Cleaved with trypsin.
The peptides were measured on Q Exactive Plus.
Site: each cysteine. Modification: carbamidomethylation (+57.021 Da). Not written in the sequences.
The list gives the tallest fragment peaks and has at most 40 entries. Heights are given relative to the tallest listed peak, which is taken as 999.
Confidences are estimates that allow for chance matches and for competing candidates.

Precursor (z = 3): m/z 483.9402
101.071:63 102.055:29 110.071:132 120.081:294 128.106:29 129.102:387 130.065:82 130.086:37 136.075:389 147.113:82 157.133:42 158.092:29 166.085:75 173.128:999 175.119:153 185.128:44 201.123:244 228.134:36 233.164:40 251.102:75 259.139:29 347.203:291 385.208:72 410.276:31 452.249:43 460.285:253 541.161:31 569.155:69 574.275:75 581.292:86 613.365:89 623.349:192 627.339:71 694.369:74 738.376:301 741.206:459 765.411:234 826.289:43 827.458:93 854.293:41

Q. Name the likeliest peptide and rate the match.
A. TVKVQGVDYLATR (99%)

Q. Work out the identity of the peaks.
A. 173.13 [a2]; 136.08 [Imm-Y]; 738.38 [y6]; 347.20 [y3]; 460.29 [y4]; 201.12 [b2]; 623.35 [y5]; 175.12 [y1]; 827.46 [b8]; 613.37 [b6]; 101.07 [Imm-Q]; 185.13 [int LA]; 157.13 [int LA-CO]; 228.13 [int VQ]; 410.28 [b4-H2O]; 158.09 [y1-NH3]; 259.14 [y2-NH3]

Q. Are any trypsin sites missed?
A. It contains 1, located after K3.

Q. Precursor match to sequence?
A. Referenced to the computed m/z of 483.9402, the error is 0.0 ppm.

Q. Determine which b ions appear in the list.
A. b2, b6 and b8.

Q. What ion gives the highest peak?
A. The peak at m/z 173.128 belongs to a2, i.e. the first 2 residues (TV), charge 1+, minus CO.